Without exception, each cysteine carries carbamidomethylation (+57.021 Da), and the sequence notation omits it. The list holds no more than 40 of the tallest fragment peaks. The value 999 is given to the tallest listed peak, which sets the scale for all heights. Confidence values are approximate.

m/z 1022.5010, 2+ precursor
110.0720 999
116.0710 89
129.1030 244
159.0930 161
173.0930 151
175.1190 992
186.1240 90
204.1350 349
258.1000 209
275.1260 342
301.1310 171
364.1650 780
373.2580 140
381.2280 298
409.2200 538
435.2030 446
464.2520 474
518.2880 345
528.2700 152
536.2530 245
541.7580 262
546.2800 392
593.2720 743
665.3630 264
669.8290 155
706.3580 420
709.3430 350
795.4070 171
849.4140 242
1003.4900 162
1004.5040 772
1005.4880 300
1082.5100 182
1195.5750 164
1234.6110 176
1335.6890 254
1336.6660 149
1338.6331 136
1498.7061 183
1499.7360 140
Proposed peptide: TAVHHYTGTNIE(+14.02)LGTACGK
Posterior probability: 0.90
Chemical formula: C87H138N26O29S | Calculated mass: 2042.9844 Da | Mass error: +1.5 ppm | Matched intensity: 67% | Bonds covered: 13 of 18 | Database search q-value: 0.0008 | Protein: Large ribosomal subunit protein eL30 (rpl-30, Q7S7F1) | Species: Neurospora crassa | Neutral mass: 2042.987 Da | Order taken from the database: T1-A2, V3-H4, G8-N10, G18-K19
Annotation: imm. H 110.0720; y1-H2O 129.1030; b2 173.0930; y2-H2O 186.1240; y2 204.1350; internal-HH 275.1260; internal-HY 301.1310; y3 364.1650; a4 381.2280; b4 409.2200; y4 435.2030; a5 518.2880; b5-H2O 528.2700; y5 536.2530; b10^2+ 541.7580; b5 546.2800; y6 593.2720; b12^2+ 669.8290; y7 706.3580; b6 709.3430; y8 849.4140; b10 1082.5100; b11 1195.5750; y12 1234.6110; b12 1338.6331; y14 1498.7061

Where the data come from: Species: Neurospora crassa. The digesting enzyme was trypsin. Instrument | Q Exactive.